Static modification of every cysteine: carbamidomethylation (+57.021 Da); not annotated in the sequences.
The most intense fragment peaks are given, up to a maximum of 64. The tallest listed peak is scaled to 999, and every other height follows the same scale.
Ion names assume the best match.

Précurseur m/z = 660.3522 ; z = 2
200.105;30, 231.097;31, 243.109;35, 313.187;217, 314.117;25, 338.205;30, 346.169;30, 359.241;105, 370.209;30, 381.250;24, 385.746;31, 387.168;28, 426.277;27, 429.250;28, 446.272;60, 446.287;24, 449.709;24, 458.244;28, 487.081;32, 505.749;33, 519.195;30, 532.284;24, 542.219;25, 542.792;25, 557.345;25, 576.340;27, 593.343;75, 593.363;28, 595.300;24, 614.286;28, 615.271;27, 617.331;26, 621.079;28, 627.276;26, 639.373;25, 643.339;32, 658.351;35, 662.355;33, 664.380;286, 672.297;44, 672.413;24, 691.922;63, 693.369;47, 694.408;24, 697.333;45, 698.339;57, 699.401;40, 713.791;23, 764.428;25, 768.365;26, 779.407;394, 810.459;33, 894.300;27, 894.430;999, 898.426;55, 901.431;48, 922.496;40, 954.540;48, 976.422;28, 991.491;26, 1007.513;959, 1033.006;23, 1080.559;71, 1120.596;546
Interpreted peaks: y3 +LAR 359.241, y4 +S 446.272, y5 +F 593.343, y6 +A 664.380, y7 +D 779.407, y8 +D 894.430, y9 +I 1007.513, y10 +L 1120.596, b2 +AQ 200.105, b3 +L 313.187, b4 +I 426.277, y4-NH3 429.250
ID: AQLIDDAFSLAR
Confidence in the match: 99%
Lower-ranked matches: none found
Modifications: none
Error: +1.3 ppm
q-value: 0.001
Precursor neutral mass: 1318.690 Da
Residues whose order the peaks leave open: A1-Q2, L10-R12

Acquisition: Derived from Adineta vaga. Conditions of this sample: material: whole animal soluble protein extract. The peptides result from digestion with trypsin. The instrument used was timsTOF Pro.